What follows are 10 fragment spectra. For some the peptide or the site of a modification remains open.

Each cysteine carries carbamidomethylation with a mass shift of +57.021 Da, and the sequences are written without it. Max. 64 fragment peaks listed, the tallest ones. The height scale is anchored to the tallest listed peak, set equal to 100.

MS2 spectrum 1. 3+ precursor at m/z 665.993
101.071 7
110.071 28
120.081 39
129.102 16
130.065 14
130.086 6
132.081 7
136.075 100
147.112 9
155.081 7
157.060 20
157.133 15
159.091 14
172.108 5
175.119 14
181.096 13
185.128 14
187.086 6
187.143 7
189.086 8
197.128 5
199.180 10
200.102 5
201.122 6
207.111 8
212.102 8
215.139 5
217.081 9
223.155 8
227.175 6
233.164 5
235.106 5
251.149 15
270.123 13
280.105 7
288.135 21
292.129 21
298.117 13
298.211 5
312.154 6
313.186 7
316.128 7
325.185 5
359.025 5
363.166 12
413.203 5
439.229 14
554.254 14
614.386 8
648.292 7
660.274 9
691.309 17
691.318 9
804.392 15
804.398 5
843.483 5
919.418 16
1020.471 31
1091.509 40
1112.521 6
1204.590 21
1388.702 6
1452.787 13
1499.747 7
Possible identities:
#1 EWYQALLATDLHDTYR with an M+1 precursor (99%)
Fragment assignments:
  101.071 Imm-Q
  110.071 Imm-H
  136.075 Imm-Y
  157.133 AL-28 internal
  159.091 Imm-W
  172.108 QA-28 internal
  175.119 y1
  185.128 AL internal
  189.086 TD-28 internal
  199.180 LL-28 internal
  200.102 QA internal
  217.081 TD internal
  223.155 LH-28 internal
  227.175 LL internal
  251.149 LH internal
  288.135 a2
  292.129 YQ internal
  298.117 b2-18
  298.211 ALL internal
  313.186 QAL internal
  316.128 b2
  363.166 YQA internal
  439.229 y3
  554.254 y4
  660.274 b5-18
  691.318 y5
  804.398 y6
  919.418 y7
  1020.471 y8
  1091.509 y9
  1204.590 y10
  1388.702 y12
  1499.747 y13-17

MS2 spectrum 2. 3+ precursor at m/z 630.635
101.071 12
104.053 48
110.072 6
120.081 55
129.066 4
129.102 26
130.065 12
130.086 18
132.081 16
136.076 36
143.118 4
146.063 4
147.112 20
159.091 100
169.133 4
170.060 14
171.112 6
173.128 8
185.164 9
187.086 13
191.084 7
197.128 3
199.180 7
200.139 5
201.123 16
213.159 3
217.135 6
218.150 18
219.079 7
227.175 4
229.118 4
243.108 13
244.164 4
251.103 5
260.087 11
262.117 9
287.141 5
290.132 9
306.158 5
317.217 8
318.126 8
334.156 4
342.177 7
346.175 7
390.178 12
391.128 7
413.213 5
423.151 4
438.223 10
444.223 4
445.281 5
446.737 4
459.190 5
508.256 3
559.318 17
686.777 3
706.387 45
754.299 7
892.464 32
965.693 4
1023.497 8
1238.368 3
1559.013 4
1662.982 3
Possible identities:
#1 MSGDYSLLMWFNQVAK (75%)
Fragment assignments:
  101.071 Imm-Q
  104.053 Imm-M
  120.081 Imm-F
  129.102 y1-18
  130.086 y1-17
  136.076 Imm-Y
  143.118 VA-28 internal
  147.112 y1
  159.091 Imm-W
  171.112 VA internal
  191.084 a2
  199.180 LL-28 internal
  200.139 y2-18
  201.123 y2-17
  218.150 y2
  219.079 b2
  227.175 LL internal
  243.108 NQ internal
  251.103 YS internal
  260.087 SGD internal
  262.117 FN internal
  290.132 MW-28 internal
  306.158 WF-28 internal
  317.217 y3
  318.126 MW internal
  334.156 WF internal
  342.177 NQV internal
  390.178 FNQ internal
  391.128 b4
  413.213 NQVA internal
  423.151 SGDY internal
  438.223 y7-17^2+
  445.281 y4
  446.737 y7^2+
  559.318 y5
  706.387 y6
  754.299 b7
  892.464 y7
  1023.497 y8

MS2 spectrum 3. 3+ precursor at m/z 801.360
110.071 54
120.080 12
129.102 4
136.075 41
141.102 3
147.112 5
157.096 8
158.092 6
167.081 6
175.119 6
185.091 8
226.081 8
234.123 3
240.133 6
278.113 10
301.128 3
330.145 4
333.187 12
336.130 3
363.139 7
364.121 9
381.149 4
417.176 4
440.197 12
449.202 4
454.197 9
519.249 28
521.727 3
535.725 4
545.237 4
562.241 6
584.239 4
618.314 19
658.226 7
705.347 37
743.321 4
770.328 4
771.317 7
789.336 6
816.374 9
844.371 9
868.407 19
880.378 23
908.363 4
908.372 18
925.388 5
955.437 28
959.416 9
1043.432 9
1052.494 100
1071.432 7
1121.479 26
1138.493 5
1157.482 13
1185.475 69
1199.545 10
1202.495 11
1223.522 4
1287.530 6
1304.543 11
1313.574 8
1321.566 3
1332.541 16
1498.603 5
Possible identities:
#1 QDHFM(+15.99)LHYNFPSYSVGETGR with an M+1 precursor (99%)
Fragment assignments:
  110.071 Imm-H
  120.080 Imm-F
  129.102 VG-28 internal
  136.075 Imm-Y
  157.096 VG internal
  158.092 y1-17
  167.081 PS-18 internal
  175.119 y1
  185.091 PS internal
  226.081 b2-18
  278.113 YN internal
  301.128 HY internal
  333.187 y3
  363.139 b3-18
  364.121 b3-17
  381.149 b3
  454.197 b7-18^2+
  519.249 y5
  535.725 b8-18^2+
  562.241 HYNF internal
  618.314 y6
  658.226 b5-17
  705.347 y7
  770.328 b6-18
  771.317 b6-17
  868.407 y8
  908.372 b7-17
  925.388 b7
  955.437 y9
  1052.494 y10
  1071.432 b8-17
  1138.493 b9-64
  1185.475 b9-17
  1199.545 y11
  1202.495 b9
  1332.541 b10-17

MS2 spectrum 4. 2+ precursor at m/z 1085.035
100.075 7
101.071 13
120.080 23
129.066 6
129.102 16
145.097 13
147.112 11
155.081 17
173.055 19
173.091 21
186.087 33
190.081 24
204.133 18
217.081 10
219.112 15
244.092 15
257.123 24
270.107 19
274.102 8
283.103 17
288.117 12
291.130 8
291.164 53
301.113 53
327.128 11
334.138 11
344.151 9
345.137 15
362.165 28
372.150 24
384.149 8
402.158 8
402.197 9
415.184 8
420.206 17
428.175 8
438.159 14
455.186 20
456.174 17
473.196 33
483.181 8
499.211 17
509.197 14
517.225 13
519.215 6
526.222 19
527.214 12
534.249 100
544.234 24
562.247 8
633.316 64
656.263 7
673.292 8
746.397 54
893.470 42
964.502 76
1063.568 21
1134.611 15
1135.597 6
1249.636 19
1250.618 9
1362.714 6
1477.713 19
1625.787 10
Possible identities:
#1 ATDGQAFDLDAVAFLVNESGK with an M+1 precursor (99%)
Fragment assignments:
  101.071 Imm-Q
  120.080 Imm-F
  129.102 y1-18
  145.097 a2
  147.112 y1
  155.081 b2-18
  173.055 DG internal
  173.091 b2
  186.087 GQ internal
  204.133 y2
  217.081 TD internal
  219.112 AF internal
  244.092 NE internal
  257.123 GQA internal
  270.107 b3-18
  274.102 TDG internal
  288.117 b3
  291.164 y3
  301.113 DGQ internal
  327.128 b4-18
  334.138 AFD internal
  345.137 b4
  372.150 DGQA internal
  402.158 TDGQ internal
  402.197 y4-18
  420.206 y4
  455.186 b5-18
  456.174 b5-17
  473.196 b5
  517.225 y5-17
  526.222 b6-18
  534.249 y5
  544.234 b6
  633.316 y6
  673.292 b7-18
  746.397 y7
  893.470 y8
  964.502 y9
  1063.568 y10
  1134.611 y11
  1249.636 y12
  1362.714 y13

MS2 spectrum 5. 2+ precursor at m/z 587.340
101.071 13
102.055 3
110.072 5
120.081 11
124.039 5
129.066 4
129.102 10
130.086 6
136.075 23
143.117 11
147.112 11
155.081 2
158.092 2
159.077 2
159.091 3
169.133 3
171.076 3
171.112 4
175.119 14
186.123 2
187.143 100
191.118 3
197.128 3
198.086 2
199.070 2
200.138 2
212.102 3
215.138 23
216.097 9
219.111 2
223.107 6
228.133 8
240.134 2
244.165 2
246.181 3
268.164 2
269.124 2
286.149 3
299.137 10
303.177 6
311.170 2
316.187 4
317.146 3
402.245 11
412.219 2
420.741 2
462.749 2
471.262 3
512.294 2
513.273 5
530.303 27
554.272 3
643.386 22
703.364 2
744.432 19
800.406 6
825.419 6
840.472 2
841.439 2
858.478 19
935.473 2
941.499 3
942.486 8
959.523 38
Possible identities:
#1 TLTNTIQVQR (90%)
Fragment assignments:
  101.071 Imm-Q
  158.092 y1-17
  175.119 y1
  187.143 a2
  197.128 b2-18
  198.086 TN-18 internal
  200.138 QV-28 internal
  215.138 b2
  216.097 TN internal
  228.133 QV internal
  286.149 y2-17
  303.177 y2
  316.187 b3
  317.146 TNT internal
  402.245 y3
  412.219 b4-18
  420.741 y7-18^2+
  471.262 y8-18^2+
  512.294 y4-18
  530.303 y4
  643.386 y5
  744.432 y6
  840.472 y7-18
  858.478 y7
  959.523 y8

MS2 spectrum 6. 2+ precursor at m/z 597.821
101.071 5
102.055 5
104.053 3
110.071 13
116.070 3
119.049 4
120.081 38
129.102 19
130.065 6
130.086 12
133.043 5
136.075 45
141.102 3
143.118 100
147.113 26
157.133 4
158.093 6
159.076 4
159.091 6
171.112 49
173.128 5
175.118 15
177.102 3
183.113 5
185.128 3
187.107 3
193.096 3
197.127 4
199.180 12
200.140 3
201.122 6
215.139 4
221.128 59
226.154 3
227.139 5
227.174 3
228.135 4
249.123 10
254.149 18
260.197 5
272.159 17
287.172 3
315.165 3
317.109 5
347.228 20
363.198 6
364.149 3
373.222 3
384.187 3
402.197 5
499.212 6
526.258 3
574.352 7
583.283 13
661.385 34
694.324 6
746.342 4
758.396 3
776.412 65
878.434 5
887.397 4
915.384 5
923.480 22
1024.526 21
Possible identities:
#1 GITFDSGGISLK (50%)
#2 GITFDSGGISIK (50%)
Fragment assignments for the first candidate:
  120.081 Imm-F
  129.102 y1-18
  130.086 y1-17
  143.118 a2
  147.113 y1
  171.112 b2
  173.128 IS-28 internal
  183.113 IS-18 internal
  197.127 IT-18 internal
  201.122 IS internal
  215.139 IT internal
  221.128 TF-28 internal
  228.135 GGI internal
  249.123 TF internal
  254.149 b3-18
  260.197 y2
  272.159 b3
  315.165 SGGI internal
  317.109 DSGG internal
  347.228 y3
  364.149 TFD internal
  574.352 y6
  661.385 y7
  758.396 y8-18
  776.412 y8
  923.480 y9
  1024.526 y10

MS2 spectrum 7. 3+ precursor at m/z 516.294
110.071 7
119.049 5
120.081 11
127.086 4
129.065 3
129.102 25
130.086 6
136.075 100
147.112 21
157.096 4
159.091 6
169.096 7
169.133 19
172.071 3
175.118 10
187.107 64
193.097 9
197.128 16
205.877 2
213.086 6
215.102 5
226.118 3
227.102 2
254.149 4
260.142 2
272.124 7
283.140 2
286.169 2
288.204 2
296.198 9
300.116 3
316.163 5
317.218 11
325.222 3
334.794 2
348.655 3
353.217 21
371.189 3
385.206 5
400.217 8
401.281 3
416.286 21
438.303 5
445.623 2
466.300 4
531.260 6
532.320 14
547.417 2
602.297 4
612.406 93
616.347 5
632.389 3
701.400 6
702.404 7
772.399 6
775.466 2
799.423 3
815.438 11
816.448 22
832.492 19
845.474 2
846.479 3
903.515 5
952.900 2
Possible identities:
#1 MKN(+0.98)GVLAGYPVVGIK (90%)
Fragment assignments:
  129.065 AG internal
  129.102 y1-18
  130.086 y1-17
  136.075 Imm-Y
  147.112 y1
  157.096 GV internal
  169.133 PV-28 internal
  197.128 PV internal
  260.142 b2
  272.124 N(+0.98)GV internal
  296.198 PVV internal
  317.218 y3
  353.217 PVVG internal
  385.206 N(+0.98)GVL internal
  400.217 KN(+0.98)GV internal
  416.286 y4
  466.300 PVVGI internal
  531.260 b5
  612.406 y6
  772.399 b8
  775.466 y7
  832.492 y8

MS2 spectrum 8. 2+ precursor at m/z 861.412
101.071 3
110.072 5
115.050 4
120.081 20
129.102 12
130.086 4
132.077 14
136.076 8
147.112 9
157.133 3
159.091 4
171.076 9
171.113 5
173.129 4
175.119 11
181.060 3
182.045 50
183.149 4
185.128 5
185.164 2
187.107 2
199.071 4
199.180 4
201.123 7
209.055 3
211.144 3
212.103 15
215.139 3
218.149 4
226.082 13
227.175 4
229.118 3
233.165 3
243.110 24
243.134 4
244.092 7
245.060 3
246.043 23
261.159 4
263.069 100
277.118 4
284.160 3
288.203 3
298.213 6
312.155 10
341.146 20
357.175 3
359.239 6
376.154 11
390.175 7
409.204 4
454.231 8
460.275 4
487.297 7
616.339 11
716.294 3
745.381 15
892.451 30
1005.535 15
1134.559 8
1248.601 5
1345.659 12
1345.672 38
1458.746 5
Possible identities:
#1 DM(+15.99)LPNELFEEQALR with an M+1 precursor (99%)
Fragment assignments:
  101.071 Imm-Q
  120.081 Imm-F
  157.133 AL-28 internal
  175.119 y1
  183.149 LP-28 internal
  185.128 AL internal
  199.071 b2-64
  211.144 LP internal
  212.103 PN internal
  215.139 EL-28 internal
  226.082 NE-18 internal
  233.165 LF-28 internal
  243.134 EL internal
  244.092 NE internal
  245.060 b2-18
  261.159 LF internal
  263.069 b2
  277.118 FE internal
  288.203 y2
  312.155 b3-64
  341.146 PNE internal
  357.175 NEL internal
  359.239 y3
  376.154 b3
  409.204 b4-64
  454.231 LPNE internal
  487.297 y4
  616.339 y5
  716.294 b6
  745.381 y6
  892.451 y7
  1005.535 y8
  1345.672 y11
  1458.746 y12

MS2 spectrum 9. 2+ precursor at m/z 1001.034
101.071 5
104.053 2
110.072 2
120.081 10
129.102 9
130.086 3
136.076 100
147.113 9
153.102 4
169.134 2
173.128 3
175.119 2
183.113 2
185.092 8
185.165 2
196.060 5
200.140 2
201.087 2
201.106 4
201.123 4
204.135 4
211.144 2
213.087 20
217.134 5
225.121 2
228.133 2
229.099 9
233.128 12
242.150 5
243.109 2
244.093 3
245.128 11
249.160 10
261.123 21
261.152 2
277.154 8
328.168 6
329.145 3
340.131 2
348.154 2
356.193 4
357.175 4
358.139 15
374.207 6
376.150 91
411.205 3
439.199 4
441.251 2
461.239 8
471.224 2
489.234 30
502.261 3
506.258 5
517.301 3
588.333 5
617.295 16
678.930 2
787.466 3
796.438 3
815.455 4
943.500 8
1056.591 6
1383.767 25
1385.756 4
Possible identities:
#1 DPYLQPMVIQNIAEQIK with an M+1 precursor (99%)
Fragment assignments:
  101.071 Imm-Q
  104.053 Imm-M
  129.102 y1-18
  130.086 y1-17
  136.076 Imm-Y
  147.113 y1
  185.092 a2
  200.140 NI-28 internal
  201.087 AE internal
  201.106 PM-28 internal
  213.087 b2
  228.133 NI internal
  229.099 PM internal
  233.128 PY-28 internal
  242.150 LQ internal
  243.109 QN internal
  249.160 YL-28 internal
  261.123 PY internal
  277.154 YL internal
  328.168 PMV internal
  329.145 AEQ internal
  348.154 a3
  356.193 IQN internal
  358.139 b3-18
  374.207 PYL internal
  376.150 b3
  441.251 PMVI internal
  461.239 a4
  471.224 b4-18
  489.234 b4
  517.301 y4
  588.333 y5
  617.295 b5
  815.455 y7
  1056.591 y9
  1383.767 y12

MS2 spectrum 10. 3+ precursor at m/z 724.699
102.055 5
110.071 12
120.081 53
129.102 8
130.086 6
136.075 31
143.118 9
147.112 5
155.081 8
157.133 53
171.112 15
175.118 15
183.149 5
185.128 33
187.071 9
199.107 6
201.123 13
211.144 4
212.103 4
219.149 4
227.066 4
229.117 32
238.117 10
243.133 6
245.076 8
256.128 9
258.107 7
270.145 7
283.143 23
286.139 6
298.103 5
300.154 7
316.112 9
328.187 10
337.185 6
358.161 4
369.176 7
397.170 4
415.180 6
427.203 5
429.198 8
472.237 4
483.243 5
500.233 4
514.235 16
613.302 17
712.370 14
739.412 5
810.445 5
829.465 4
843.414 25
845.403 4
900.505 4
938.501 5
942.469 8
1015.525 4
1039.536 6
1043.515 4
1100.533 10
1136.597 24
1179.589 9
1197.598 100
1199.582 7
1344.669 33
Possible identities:
#1 ALEDAVEVFPGTVMVVSHDR with an M+1 precursor (99%)
Fragment assignments:
  102.055 Imm-E
  110.071 Imm-H
  120.081 Imm-F
  143.118 AV-28 internal
  155.081 PG internal
  157.133 a2
  171.112 AV internal
  175.118 y1
  185.128 b2
  187.071 DA internal
  201.123 TV internal
  227.066 ED-18 internal
  229.117 VE internal
  238.117 PGT-18 internal
  243.133 LE internal
  245.076 ED internal
  256.128 PGT internal
  286.139 DAV internal
  298.103 EDA-18 internal
  300.154 AVE internal
  316.112 EDA internal
  328.187 VEV internal
  358.161 LED internal
  415.180 EDAV internal
  427.203 y3
  429.198 b4
  472.237 a5
  500.233 b5
  514.235 y4
  613.302 y5
  712.370 y6
  843.414 y7
  942.469 y8
  1179.589 y11-18
  1197.598 y11
  1344.669 y12

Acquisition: Proteins were proteolysed with trypsin. Measurements were performed with Q Exactive as the instrument. Processing: isotope clusters collapsed and converted to charge 1; other peaks left as measured.